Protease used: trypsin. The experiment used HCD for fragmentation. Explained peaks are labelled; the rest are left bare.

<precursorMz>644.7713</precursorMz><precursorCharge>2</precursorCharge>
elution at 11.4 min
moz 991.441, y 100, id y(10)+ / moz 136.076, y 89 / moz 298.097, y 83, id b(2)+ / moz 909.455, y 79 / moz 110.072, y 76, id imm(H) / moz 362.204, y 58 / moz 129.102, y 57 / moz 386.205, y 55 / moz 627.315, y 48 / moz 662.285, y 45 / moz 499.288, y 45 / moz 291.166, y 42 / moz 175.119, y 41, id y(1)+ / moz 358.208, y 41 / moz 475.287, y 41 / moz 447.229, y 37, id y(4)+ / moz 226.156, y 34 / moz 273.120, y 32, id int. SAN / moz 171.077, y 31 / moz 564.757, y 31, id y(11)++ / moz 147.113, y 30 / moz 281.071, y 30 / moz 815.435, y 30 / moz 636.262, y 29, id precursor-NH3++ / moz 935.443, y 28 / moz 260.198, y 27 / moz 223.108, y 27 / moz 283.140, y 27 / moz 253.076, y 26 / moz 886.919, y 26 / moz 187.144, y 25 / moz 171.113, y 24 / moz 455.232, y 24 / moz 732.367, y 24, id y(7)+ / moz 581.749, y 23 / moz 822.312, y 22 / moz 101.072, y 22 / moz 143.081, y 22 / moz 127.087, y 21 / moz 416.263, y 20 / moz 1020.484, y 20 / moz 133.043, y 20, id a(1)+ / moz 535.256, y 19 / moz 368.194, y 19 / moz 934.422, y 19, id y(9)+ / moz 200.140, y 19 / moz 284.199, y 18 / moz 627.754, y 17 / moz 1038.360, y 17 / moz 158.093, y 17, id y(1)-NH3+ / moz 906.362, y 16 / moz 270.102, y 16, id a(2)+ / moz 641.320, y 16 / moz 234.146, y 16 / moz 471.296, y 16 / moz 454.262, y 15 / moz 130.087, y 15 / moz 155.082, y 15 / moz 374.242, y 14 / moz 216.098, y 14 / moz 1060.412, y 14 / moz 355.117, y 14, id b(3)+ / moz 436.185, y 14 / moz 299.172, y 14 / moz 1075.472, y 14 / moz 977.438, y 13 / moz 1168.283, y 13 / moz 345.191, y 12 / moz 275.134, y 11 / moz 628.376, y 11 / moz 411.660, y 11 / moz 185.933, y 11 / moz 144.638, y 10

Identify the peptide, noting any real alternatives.
C(cam)HGSDAVDSANR
Est. probability: 0.99